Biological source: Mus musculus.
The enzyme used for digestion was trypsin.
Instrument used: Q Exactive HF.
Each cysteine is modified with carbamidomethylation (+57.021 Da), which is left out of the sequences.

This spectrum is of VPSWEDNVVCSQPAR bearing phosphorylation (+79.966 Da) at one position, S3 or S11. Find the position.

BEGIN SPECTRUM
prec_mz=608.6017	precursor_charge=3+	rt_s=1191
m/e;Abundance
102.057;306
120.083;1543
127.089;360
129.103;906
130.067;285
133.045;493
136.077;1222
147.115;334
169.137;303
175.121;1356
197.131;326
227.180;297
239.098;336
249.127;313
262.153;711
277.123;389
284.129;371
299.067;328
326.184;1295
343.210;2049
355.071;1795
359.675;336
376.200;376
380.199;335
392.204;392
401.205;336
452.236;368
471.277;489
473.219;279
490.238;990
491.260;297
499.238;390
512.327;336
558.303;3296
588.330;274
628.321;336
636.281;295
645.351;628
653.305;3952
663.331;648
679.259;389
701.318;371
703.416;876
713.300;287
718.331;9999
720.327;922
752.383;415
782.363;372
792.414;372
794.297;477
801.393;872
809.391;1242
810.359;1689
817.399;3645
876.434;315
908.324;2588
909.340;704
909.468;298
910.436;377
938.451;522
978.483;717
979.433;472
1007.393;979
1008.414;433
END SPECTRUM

VPS[Phospho]WEDNVVCSQPAR, modified at S3. y(5) at 558.303, y(6) at 718.331 and y(7) at 817.399 will fit S3 but will not fit S11.

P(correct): 99%
Peaks accounted for: 718.331 y(6) | 817.399 y(7) | 558.303 y(5) | 908.324 b(7) | 343.210 y(3) | 810.359 b(7)-H3PO4 | 175.121 y(1) | 326.184 y(3)-NH3 | 1007.393 b(8) | 133.045 C(cam) immonium | 471.277 y(4) | 679.259 b(5) | 701.318 y(6)-NH3 | 452.236 b(4)-H3PO4 | 359.675 y(6) 2+ | 197.131 b(2) | 102.057 E immonium | 169.137 a(2) | 473.219 NVVC internal